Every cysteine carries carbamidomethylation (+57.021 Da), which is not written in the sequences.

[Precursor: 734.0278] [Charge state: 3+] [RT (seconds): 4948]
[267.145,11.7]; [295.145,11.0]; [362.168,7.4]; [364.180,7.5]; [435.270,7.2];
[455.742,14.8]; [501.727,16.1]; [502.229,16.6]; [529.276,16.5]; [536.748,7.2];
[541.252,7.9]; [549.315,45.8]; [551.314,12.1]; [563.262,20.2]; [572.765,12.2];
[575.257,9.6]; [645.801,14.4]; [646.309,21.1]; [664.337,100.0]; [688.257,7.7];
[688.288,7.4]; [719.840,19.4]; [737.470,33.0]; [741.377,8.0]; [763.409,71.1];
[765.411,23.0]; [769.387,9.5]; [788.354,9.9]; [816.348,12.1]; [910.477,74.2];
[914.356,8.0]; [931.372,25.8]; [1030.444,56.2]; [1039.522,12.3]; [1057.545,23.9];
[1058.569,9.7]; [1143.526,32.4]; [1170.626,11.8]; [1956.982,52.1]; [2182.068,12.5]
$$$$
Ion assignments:
mz,ion
435.270,y3 +IFR
549.315,y4 +N
664.337,y5 +D
763.409,y6 +V
910.477,y7 +F
455.742,y7++
1057.545,y8 +F
529.276,y8++
1170.626,y9 +L
1956.982,y17
688.257,b8
816.348,b9 +K
931.372,b10 +D
1030.444,b11 +V
1143.526,b12 +L
645.801,b13++ +F
563.262,b12-H2O++
788.354,a9
295.145,int(FF)
362.168,int(FVD)
Best candidate: DGAGSDQGKDVLFFVDNIFR (prob. 0.99)
Modifications: none
Chemical formula: C98H146N26O32
Calculated mass: 2199.0596 Da
Precursor mass error: +0.9 ppm
Measured neutral mass: 2199.062 Da
Residues whose order the peaks leave open: D1-A3, G4-G8, I18-R20

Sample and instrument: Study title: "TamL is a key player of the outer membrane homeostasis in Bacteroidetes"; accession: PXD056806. The material is from Flavobacterium johnsoniae. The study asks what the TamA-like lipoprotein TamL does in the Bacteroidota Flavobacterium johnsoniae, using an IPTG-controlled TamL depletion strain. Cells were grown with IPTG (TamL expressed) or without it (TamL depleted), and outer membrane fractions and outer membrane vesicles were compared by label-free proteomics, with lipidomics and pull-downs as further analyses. The proteins had been digested by trypsin. Mass spectrometer used: timsTOF Pro.